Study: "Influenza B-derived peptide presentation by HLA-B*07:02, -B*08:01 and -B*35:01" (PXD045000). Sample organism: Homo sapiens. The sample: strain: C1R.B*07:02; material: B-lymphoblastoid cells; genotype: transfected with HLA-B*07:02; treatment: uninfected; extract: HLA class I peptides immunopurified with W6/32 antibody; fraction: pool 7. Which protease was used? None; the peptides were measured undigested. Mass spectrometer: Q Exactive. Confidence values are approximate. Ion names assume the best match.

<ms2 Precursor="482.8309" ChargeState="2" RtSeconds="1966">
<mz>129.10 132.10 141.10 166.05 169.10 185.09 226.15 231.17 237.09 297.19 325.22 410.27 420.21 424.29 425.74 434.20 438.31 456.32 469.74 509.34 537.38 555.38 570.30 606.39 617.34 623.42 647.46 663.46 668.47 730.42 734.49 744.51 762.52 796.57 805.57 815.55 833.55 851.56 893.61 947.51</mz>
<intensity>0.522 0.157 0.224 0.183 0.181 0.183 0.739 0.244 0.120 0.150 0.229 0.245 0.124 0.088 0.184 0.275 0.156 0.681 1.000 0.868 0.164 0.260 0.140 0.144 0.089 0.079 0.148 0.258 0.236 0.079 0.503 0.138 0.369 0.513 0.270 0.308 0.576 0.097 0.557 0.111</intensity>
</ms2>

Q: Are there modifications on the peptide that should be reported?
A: None.

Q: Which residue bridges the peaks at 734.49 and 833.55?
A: Spacing 99.06 -> valine (V), residue mass 99.07.

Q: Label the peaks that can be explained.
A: 132.10 = y1, 231.17 = y2, 456.32 = y4, 555.38 = y5, 668.47 = y6, 796.57 = y7, 893.61 = y8, 169.10 = b2, 297.19 = b3, 410.27 = b4, 509.34 = b5, 606.39 = b6, 734.49 = b7, 833.55 = b8, 438.31 = y4-H2O, 815.55 = b8-H2O, 141.10 = a2, 805.57 = a8, 226.15 = int(PK), 325.22 = int(VPK), 424.29 = int(VPKV), 663.46 = int(PKIVPK)

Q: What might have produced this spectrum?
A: APKIVPKVL
Confidence in the match: 99%

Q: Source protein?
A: Zinc finger protein 438 (ZNF438, Q7Z4V0), residues 38 to 46.